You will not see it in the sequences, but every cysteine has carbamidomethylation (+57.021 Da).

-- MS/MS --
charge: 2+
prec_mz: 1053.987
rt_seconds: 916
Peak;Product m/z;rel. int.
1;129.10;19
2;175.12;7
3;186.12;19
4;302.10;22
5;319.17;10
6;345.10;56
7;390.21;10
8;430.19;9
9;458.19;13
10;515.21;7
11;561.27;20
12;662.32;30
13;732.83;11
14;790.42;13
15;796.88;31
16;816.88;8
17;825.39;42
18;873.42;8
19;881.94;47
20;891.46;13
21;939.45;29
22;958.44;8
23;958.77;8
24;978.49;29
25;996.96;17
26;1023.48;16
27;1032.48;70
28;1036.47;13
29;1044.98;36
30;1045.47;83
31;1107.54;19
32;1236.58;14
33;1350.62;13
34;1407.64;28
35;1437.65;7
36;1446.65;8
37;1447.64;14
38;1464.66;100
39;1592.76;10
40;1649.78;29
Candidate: [Carbamyl]-ADDLGKGGNEESTKTGNAGSR
ID confidence: 0.99
Modifications: carbamylation on the N-terminus
Residues the ladder does not order: G16-N17, G19-S20
Ions assigned:
m/z 175.12: y1
m/z 186.12: internal GK
m/z 319.17: y3
m/z 345.10: b3
m/z 390.21: y4
m/z 430.19: a4
m/z 458.19: b4
m/z 515.21: b5
m/z 561.27: y6
m/z 662.32: y7
m/z 732.83: y15^2
m/z 790.42: y8
m/z 796.88: y16^2
m/z 816.88: y17-NH3^2
m/z 825.39: y17^2
m/z 873.42: y18-NH3^2
m/z 881.94: y18^2
m/z 891.46: y9
m/z 939.45: y19^2
m/z 978.49: y10
m/z 996.96: y20^2
m/z 1044.98: prec-H2O^2
m/z 1045.47: prec-NH3^2
m/z 1107.54: y11
m/z 1236.58: y12
m/z 1350.62: y13
m/z 1407.64: y14
m/z 1446.65: y15-H2O
m/z 1447.64: y15-NH3
m/z 1464.66: y15
m/z 1592.76: y16
m/z 1649.78: y17

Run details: The biological material was derived from Homo sapiens. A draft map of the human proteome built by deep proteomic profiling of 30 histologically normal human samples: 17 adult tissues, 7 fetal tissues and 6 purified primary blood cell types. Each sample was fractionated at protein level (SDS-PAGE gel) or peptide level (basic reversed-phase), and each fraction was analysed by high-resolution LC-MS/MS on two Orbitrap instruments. The sample: clinical group: histologically normal; time: fetal; material: testis; extract: basic reversed-phase peptide fractionation; method: basic reversed-phase fractionation, LTQ Orbitrap Elite; fraction: 01. Peptides were generated by digestion with trypsin. Fragmentation mode: HCD.